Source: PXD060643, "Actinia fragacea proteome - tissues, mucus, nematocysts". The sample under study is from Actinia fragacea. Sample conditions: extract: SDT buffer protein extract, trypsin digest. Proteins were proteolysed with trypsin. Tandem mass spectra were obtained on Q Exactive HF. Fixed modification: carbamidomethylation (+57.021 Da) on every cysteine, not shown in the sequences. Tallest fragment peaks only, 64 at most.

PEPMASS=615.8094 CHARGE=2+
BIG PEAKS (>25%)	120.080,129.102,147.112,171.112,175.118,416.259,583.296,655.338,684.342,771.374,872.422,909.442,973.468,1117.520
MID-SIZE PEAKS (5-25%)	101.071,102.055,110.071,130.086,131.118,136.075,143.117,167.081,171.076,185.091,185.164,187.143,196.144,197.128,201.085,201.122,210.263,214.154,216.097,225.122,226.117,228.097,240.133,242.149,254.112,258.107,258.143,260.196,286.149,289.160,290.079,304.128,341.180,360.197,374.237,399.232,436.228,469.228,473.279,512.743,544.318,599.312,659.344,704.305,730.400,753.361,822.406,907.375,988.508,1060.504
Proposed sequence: LGSTTSTFFNR (prob. 99%)
Modifications: none
Precursor mass error: +0.2 ppm
Explained intensity: 47%
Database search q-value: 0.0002
Protein match: Endophilin-B1-like isoform X1 (LOC116304926, A0A6P8IU63)
Observed mass: 1229.604 Da
Ion assignments: immonium F = 120.080, a(2) = 143.117, b(2) = 171.112, y(1) = 175.118, b(3)-H2O = 240.133, b(3) = 258.143, y(2) = 289.160, b(4)-H2O = 341.180, y(3) = 436.228, y(4) = 583.296, y(5) = 684.342, y(6)-H2O = 753.361, y(6) = 771.374, y(7) = 872.422, y(8) = 973.468, y(9) = 1060.504, y(10) = 1117.520